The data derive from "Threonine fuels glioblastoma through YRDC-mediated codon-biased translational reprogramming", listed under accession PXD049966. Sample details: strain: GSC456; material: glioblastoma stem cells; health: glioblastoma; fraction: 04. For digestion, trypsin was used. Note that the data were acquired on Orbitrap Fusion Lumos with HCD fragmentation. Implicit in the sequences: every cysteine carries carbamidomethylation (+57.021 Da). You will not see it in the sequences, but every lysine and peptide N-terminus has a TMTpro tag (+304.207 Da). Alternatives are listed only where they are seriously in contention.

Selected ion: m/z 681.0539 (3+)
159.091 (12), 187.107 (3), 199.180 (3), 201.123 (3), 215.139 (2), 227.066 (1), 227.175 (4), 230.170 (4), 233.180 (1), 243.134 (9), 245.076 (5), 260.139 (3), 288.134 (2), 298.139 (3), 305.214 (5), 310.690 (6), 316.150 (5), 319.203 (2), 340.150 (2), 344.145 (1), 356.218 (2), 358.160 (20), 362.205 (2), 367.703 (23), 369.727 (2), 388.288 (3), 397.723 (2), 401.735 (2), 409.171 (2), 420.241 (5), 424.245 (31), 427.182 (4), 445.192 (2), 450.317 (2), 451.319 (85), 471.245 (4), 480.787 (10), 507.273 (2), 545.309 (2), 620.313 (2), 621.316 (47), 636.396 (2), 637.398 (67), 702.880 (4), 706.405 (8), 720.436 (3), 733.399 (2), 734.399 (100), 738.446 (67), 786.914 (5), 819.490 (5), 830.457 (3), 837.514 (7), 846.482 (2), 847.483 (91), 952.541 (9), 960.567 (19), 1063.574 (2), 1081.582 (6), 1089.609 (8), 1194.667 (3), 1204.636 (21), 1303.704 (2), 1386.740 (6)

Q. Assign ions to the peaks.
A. 451.319 = y1 +K, 637.398 = y2 +W, 319.203 = y2 2+, 738.446 = y3 +T, 369.727 = y3 2+, 837.514 = y4 +V, 952.541 = y5 +D, 1081.582 = y6 +E, 1194.667 = y7 +L, 420.241 = b1 +D, 507.273 = b2 +S, 621.316 = b3 +N, 734.399 = b4 +L, 847.483 = b5 +L, 960.567 = b6 +L, 1089.609 = b7 +E, 1204.636 = b8 +D, 1303.704 = b9 +V, 310.690 = y2-NH3 2+, 720.436 = y3-H2O, 1063.574 = y6-H2O, 830.457 = b5-NH3, 1386.740 = b10-H2O, 706.405 = a4, 819.490 = a5, 199.180 = internal LL-CO, 201.123 = internal VT, 215.139 = internal LE-CO, 227.066 = internal ED-H2O, 227.175 = internal LL, 243.134 = internal LE, 245.076 = internal ED, 260.139 = internal TW-CO, 288.134 = internal TW, 298.139 = internal DVT-H2O, 316.150 = internal DVT, 340.150 = internal LED-H2O, 344.145 = internal EDV, 356.218 = internal LLE, 358.160 = internal LED, 445.192 = internal EDVT, 471.245 = internal LLED, 159.091 = imm. W, 305.214 = whole tag

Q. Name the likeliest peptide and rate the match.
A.
1) DSNLLLEDVTWK, probability 99%

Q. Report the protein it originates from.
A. Pyruvate dehydrogenase phosphatase regulatory subunit, mitochondrial (PDPR, Q8NCN5), residues 609 to 620.

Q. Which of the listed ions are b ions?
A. b1, b2, b3, b4, b5, b6, b7, b8 and b9.

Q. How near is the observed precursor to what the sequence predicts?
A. The calculated m/z comes out at 681.0536, for an error of +0.5 ppm.